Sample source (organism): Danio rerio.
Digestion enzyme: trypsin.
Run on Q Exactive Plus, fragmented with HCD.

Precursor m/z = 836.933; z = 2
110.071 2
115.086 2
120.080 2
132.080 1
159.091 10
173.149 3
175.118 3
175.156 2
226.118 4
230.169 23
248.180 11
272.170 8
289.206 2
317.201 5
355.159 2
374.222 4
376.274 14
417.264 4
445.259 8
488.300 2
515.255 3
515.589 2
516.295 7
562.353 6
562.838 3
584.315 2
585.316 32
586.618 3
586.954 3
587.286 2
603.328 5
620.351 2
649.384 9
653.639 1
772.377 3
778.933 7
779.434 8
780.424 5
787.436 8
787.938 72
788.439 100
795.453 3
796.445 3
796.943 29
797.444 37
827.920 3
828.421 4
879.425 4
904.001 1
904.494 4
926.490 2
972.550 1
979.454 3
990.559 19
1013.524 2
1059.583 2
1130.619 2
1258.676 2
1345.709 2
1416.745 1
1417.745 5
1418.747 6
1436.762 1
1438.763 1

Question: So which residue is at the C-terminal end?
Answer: Lysine, i.e. K.

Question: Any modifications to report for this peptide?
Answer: Yep: a TMT 6/10/11-plex tag on the N-terminus, phosphorylation on S5 and a TMT 6/10/11-plex tag on K11.

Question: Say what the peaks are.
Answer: 159.091 is imm(W), 230.169 is intact tag, 289.206 is a1, 317.201 is b1, 374.222 is b2, 376.274 is y1, 417.264 is a3, 445.259 is b3, 488.300 is a4, 516.295 is b4, 562.353 is y2, 585.316 is b5-H3PO4, 649.384 is y3, 780.424 is y4, 787.938 is precursor-H3PO4++, 788.439 is precursor-H3PO4++ isotope, 795.453 is b7-H3PO4, 827.920 is precursor-H2O++, 828.421 is precursor-NH3++, 926.490 is b8-H3PO4, 972.550 is y6-H2O, 990.559 is y6, 1013.524 is b9-H3PO4, 1059.583 is y7-H3PO4, 1130.619 is y8-H3PO4, 1258.676 is y10-H3PO4

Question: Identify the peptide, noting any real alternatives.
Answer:
#1 [+229.1629]-SGAAS[+79.9663]PLMSWK[+229.1629], 0.99

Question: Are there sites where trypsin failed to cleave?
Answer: Zero missed sites.

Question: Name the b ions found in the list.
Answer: b1, b2, b3 and b4.